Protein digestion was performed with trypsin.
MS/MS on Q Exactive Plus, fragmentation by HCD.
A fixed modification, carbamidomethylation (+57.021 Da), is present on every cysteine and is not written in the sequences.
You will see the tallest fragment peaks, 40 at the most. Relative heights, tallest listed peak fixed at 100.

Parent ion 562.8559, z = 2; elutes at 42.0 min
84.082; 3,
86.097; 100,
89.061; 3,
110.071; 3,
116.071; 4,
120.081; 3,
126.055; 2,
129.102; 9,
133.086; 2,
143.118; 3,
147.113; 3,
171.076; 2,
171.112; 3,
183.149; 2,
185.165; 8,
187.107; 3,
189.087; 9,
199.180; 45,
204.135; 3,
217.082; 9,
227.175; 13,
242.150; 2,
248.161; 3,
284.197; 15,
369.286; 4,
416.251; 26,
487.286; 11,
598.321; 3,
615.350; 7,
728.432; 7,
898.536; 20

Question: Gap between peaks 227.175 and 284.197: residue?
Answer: Gap of 57.022 observed, consistent with residue mass 57.021 for glycine (G).

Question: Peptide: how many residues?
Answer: It has 11 residues.

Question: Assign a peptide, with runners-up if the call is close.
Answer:
- LIGLIQAPATK: 0.99

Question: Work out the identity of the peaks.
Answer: immonium K-NH3 84.08, immonium L/I 86.10, y1-H2O 129.10, IG-CO internal 143.12, y1 147.11, IG internal 171.11, a2 199.18, b2 227.18, IQ internal 242.15, y2 248.16, b3 284.20, y4 416.25, y5 487.29, y6-NH3 598.32, y6 615.35, y7 728.43, y9 898.54

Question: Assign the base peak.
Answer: That's immonium L/I at m/z 86.097, in other words the immonium ion of leucine or isoleucine.

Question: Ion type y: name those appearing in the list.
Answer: y1, y2, y4, y5, y6, y7 and y9.

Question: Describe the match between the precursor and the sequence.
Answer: That is an error of +0.7 ppm, since the calculated m/z is 562.8555.

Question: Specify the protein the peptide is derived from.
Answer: Large ribosomal subunit protein uL10 (rplJ, B8GZW1), residues 137 to 147.